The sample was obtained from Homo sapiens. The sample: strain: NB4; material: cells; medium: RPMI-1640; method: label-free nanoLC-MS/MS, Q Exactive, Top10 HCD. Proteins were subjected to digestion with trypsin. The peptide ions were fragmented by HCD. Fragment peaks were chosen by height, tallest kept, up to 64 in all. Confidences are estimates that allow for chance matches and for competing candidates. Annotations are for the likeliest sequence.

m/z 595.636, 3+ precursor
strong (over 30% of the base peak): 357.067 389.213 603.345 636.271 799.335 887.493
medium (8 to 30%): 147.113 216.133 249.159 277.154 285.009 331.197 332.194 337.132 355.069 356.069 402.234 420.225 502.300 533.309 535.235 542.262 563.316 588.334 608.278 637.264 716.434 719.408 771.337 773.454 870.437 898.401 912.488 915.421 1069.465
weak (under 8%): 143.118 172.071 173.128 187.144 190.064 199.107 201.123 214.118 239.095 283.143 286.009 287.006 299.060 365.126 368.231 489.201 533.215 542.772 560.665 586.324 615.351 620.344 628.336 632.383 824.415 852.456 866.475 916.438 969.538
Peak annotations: y1 (147.113) | NG internal (172.071) | VN internal (214.118) | y3 (332.194) | y4 (389.213) | b4 (489.201) | y5 (502.300) | b9^2 (535.235) | y6-NH3 (586.324) | y6 (603.345) | a5 (608.278) | b5 (636.271) | y7 (716.434) | a6 (771.337) | y8 (773.454) | b6 (799.335) | y9 (887.493) | b7 (898.401) | y10-NH3 (969.538) | b9 (1069.465)
Rank 1: [Carbamyl]-DRSSFYVNGLTLGGQK, probability 99%
Chemical formula: C77H121N23O26; Explained intensity: 51%; Bonds covered: 11 of 15; From protein: Profilin-1 (PFN1, P07737); Position in protein: 55-70; Precursor neutral mass: 1783.886 Da; Residues the ladder does not order: D1-S4, G14-Q15